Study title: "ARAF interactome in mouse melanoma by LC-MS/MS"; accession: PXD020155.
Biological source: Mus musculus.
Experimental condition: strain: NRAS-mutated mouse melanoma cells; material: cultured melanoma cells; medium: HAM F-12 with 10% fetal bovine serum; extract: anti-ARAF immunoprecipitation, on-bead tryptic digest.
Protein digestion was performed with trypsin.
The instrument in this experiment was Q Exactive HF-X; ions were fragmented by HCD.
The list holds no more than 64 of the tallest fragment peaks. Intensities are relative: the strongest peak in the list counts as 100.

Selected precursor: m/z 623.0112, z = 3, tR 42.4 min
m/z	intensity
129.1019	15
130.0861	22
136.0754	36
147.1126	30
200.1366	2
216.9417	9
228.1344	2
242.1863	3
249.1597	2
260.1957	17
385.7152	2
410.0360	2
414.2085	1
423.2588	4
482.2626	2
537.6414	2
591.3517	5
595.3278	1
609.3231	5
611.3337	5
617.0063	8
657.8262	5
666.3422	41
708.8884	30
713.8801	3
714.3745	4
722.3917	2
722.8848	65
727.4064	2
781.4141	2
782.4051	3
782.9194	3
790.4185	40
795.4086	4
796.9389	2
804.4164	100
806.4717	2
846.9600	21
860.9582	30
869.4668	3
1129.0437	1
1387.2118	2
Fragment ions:
147.1126 y1
260.1957 y2
423.2588 y3
806.4717 y7
727.4064 y12^2
414.2085 b3
385.7152 b6^2
609.3231 b10^2
666.3422 b11^2
722.8848 b12^2
804.4164 b13^2
860.9582 b14^2
129.1019 y1-18
130.0861 y1-17
242.1863 y2-18
796.9389 y13-17^2
657.8262 b11-17^2
713.8801 b12-18^2
714.3745 b12-17^2
795.4086 b13-18^2
617.0063 p-18^3
200.1366 internal NL-28
228.1344 internal NL
136.0754 Y immonium
Peptide: QERISRYQGVNLYIK
Certainty: very high
Mods: none | Error: +0.3 ppm | Intensity explained: 75% | Species: Mus musculus | Neutral mass: 1866.012 Da